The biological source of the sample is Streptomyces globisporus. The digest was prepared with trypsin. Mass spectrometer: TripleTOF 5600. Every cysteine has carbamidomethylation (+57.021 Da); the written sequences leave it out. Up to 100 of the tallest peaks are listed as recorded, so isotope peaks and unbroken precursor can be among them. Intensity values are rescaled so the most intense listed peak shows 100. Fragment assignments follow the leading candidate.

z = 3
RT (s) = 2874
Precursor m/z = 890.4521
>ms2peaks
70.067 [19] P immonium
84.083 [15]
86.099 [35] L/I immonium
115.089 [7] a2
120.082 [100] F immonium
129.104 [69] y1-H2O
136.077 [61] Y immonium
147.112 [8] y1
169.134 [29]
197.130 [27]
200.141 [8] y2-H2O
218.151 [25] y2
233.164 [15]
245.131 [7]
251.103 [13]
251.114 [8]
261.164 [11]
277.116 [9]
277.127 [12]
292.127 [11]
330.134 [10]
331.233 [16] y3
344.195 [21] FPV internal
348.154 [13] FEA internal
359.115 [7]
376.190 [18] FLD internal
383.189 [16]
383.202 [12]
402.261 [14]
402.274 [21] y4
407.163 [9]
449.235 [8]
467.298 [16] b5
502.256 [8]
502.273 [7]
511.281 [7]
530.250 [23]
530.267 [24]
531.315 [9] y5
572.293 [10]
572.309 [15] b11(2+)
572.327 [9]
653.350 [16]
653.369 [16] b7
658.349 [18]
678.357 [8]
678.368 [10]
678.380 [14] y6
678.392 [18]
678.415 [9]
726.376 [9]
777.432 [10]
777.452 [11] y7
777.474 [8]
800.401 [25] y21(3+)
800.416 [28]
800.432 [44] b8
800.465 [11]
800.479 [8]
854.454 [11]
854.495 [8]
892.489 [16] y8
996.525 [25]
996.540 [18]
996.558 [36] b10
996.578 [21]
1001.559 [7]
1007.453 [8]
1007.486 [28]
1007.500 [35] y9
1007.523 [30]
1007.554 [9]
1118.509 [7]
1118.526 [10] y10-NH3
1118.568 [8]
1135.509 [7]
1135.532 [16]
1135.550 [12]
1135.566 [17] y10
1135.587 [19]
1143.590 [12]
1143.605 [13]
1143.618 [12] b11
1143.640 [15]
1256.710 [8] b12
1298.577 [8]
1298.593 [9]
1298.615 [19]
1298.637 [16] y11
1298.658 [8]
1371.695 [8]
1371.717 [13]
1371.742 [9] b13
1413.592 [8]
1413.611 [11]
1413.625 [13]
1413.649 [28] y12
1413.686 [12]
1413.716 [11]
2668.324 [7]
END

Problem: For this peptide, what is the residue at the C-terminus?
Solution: The residue is lysine (K).

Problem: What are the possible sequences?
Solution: AAKPVGEFPVFLDYQDDVFEALAK
Confidence: 0.99